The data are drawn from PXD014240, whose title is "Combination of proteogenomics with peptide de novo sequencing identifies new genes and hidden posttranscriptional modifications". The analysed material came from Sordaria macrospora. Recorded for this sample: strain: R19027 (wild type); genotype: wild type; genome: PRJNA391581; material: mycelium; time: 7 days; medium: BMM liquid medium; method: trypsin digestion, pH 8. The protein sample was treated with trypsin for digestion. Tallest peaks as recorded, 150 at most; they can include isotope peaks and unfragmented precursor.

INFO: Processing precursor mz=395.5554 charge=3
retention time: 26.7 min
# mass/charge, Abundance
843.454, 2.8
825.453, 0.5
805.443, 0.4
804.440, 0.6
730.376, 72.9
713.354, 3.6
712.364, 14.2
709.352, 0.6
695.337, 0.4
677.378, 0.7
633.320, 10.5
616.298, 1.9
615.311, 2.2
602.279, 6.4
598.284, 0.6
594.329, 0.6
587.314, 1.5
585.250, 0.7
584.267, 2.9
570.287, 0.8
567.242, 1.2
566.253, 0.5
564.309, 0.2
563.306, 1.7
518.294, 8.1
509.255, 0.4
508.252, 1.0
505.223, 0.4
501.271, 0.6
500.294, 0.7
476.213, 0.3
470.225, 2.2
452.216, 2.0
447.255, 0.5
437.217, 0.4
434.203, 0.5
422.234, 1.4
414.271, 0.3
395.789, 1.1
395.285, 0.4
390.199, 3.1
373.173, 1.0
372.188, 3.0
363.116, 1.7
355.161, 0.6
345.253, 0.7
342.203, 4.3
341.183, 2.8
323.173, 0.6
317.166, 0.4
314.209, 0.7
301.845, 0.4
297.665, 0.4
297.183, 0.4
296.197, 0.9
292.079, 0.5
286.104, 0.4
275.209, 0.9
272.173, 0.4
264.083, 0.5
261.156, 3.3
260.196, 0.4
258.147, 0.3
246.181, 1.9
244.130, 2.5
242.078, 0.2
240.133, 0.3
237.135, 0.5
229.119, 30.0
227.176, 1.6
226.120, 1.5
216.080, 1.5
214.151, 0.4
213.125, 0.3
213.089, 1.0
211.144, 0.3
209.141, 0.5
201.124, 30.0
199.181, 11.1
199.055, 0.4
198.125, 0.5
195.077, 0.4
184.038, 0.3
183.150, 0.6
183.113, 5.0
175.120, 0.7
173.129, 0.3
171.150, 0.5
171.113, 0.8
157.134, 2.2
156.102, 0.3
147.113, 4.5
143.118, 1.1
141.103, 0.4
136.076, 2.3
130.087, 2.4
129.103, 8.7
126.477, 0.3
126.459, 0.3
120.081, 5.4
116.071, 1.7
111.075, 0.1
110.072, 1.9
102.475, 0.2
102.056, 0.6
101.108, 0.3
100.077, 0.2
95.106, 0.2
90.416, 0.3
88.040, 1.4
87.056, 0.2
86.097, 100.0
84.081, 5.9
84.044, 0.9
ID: IDIIPN(+0.98)KENK, high
Modified residues: deamidation on N6 | Error: -0.4 ppm | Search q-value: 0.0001 | Species: Sordaria macrospora | Observed mass: 1183.644 Da
Annotated peaks: 86.097: immonium L/I; 730.376: y6; 229.119: b2; 201.124: a2; 712.364: y6-H2O; 199.181: internal II-CO; 633.320: y5; 129.103: y1-H2O; 518.294: y4; 84.081: immonium K-NH3; 147.113: y1; 342.203: b3; 713.354: y6-NH3; 261.156: y2; 390.199: y3; 372.188: y3-H2O; 584.267: internal PN(+0.98)KEN; 843.454: y7; 341.183: internal PN(+0.98)K; 244.130: y2-NH3; 130.087: y1-NH3; 615.311: y5-H2O; 470.225: internal PN(+0.98)KE; 616.298: y5-NH3; 227.176: internal II; 422.234: y7++; 88.040: immonium D; 213.089: internal PN(+0.98); 373.173: y3-NH3; 84.044: immonium E-H2O; 314.209: a3; 102.056: immonium E; 501.271: y4-NH3; 183.150: internal IP-CO; 825.453: y7-H2O; 317.166: y5++; 211.144: internal IP; 240.133: internal KE-H2O; 258.147: internal KE; 101.108: immonium K; 87.056: immonium N